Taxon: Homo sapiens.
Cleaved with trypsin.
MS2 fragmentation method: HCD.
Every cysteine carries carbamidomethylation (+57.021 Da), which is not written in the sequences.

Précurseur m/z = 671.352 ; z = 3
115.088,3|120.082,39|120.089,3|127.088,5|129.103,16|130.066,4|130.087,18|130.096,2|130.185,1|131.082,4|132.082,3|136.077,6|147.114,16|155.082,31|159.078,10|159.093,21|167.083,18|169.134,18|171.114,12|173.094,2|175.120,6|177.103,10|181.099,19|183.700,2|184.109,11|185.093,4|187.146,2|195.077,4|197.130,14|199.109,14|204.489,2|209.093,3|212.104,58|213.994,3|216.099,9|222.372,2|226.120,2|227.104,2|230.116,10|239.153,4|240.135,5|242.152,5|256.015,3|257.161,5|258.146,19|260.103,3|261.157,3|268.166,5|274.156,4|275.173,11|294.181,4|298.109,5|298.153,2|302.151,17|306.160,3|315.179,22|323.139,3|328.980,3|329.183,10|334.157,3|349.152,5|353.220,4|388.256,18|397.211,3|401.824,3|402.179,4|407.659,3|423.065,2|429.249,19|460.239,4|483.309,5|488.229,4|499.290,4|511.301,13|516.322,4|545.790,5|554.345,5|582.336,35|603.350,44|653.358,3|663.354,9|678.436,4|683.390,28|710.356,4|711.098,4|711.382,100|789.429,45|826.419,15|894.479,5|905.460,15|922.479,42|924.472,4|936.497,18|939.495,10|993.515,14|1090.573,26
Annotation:
- y1, 147.11
- y2, 275.17
- y3, 388.26
- y4, 516.32
- y5, 603.35
- y6, 789.43
- y7, 936.50
- y8, 993.52
- y9, 1090.57
- y9^2+, 545.79
- b2, 159.08
- b3, 315.18
- b5, 511.30
- b6, 582.34
- b7, 711.38
- b9, 922.48
- y1-18, 129.10
- y1-17, 130.09
- y2-18, 257.16
- y2-17, 258.15
- y4-17, 499.29
- y7-17^2+, 460.24
- b3-17, 298.15
- b9-17, 905.46
- b17-18^2+, 924.47
- a2, 131.08
- a5, 483.31
- a6, 554.35
- a7, 683.39
- a9, 894.48
- int. PG-28, 127.09
- int. PG, 155.08
- int. PV-28, 169.13
- int. VA, 171.11
- int. PN-28, 184.11
- int. PV, 197.13
- int. EP-28, 199.11
- int. EP-18, 209.09
- int. PN, 212.10
- int. SQ, 216.10
- int. EP, 227.10
- int. QL, 242.15
- int. PVA, 268.17
- int. PGF, 302.15
- int. FW-28, 306.16
- int. SQL, 329.18
- int. FW, 334.16
- int. PVAE, 397.21
- int. WSQ, 402.18
- int. PGFW, 488.23
- immonium F, 120.08
- immonium W, 159.09
Best candidate: SARPVAEPNPGFWSQLQK
P(correct): 99%
Theoretical neutral mass: 2011.0276 Da
Backbone bonds with an ion: 14 of 17
Taxon: Homo sapiens